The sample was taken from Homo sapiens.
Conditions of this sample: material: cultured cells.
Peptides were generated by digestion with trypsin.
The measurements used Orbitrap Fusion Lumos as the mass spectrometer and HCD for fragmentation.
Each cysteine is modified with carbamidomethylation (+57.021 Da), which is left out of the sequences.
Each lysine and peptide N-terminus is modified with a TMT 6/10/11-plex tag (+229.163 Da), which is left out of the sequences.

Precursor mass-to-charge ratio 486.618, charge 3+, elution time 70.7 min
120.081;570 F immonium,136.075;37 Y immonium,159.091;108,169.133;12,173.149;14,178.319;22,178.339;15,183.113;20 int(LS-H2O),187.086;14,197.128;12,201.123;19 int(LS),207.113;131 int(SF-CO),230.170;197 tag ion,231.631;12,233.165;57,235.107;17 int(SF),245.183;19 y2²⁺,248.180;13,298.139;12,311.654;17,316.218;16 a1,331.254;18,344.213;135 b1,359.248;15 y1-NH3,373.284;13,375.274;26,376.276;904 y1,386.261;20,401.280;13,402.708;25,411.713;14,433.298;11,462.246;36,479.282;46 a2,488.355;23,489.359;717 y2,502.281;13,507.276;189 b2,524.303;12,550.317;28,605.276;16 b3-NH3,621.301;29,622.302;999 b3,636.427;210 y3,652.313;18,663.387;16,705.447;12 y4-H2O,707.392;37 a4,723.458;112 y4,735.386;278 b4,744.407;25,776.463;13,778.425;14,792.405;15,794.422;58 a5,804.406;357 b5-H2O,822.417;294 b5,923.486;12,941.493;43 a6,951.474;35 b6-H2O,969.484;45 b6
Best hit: NYDLSFLK
Conf.: 0.99
Share of listed intensity explained: 89%; Bond coverage: 7 of 7; Protein's organism: Homo sapiens; Measured neutral mass: 1456.832 Da; Residues the ladder does not order: none